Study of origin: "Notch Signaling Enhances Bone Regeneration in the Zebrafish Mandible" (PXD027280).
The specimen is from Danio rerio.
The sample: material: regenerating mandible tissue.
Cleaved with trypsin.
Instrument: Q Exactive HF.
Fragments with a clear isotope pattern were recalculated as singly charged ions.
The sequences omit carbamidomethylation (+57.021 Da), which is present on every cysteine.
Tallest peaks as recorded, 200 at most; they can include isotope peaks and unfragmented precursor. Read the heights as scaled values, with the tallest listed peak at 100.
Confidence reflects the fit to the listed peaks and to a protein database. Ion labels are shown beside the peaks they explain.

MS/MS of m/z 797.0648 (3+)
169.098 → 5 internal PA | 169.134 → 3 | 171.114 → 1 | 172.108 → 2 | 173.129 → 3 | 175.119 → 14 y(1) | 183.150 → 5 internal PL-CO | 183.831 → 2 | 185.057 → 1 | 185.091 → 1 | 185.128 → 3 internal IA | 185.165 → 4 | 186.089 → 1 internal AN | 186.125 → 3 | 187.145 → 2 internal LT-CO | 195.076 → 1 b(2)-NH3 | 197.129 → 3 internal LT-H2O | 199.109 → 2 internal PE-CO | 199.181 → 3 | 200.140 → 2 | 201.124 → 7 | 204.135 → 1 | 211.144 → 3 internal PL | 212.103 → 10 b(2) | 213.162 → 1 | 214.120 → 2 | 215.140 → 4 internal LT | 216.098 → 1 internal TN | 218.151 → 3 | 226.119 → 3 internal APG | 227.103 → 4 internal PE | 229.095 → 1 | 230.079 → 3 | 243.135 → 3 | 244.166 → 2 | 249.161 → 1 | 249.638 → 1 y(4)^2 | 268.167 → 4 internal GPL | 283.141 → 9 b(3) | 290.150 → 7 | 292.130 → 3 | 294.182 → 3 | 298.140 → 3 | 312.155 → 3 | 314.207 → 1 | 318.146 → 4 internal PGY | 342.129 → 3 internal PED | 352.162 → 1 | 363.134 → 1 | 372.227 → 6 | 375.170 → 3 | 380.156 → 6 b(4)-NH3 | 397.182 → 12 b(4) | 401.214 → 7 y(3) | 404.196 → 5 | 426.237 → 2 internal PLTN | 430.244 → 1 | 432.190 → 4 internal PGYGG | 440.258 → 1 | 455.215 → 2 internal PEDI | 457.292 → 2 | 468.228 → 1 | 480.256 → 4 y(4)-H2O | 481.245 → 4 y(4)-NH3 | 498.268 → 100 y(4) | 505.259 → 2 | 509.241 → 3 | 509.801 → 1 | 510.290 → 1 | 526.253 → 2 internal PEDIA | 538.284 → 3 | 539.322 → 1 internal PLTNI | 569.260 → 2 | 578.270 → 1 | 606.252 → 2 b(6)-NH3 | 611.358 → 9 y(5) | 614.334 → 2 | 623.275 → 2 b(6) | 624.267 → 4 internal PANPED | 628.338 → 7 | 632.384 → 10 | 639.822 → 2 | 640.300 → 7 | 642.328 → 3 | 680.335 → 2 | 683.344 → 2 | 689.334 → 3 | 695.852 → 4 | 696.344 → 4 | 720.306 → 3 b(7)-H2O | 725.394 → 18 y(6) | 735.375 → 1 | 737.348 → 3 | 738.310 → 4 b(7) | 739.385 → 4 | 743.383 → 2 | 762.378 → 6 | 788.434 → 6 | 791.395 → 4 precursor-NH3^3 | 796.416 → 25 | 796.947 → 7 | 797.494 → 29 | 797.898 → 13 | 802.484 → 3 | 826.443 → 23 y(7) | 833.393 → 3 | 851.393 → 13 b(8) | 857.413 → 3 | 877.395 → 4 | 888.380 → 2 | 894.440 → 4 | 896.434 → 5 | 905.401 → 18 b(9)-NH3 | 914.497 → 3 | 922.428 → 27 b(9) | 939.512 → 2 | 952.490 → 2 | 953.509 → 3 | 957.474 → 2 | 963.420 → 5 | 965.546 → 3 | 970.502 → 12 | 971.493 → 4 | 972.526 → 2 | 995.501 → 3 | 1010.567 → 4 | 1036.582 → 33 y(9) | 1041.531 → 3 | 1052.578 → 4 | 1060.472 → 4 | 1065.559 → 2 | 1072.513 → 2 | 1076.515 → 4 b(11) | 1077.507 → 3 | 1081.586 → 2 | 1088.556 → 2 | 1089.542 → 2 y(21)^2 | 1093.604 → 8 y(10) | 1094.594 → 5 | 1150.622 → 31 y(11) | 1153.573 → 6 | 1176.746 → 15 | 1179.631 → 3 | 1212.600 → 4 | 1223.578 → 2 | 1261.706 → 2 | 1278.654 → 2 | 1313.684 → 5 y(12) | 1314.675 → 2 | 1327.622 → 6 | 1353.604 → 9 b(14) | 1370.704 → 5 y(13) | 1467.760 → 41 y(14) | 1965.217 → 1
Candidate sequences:
1. NPANPEDIAPGYGGPLTNIPPER, firm
Modifications: none | Calculated mass: 2388.1710 Da | Mass error: +0.7 ppm | Bond coverage: 18 of 22 | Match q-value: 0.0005 | Protein: Myozenin-2b isoform X1 (myoz2b, A0AC58HES0) | Protein positions: 112-134 | Species: Danio rerio | Precursor neutral mass: 2388.173 Da | Stretches of unproven order: N1-P2, P5-E6, P15-L16, P21-E22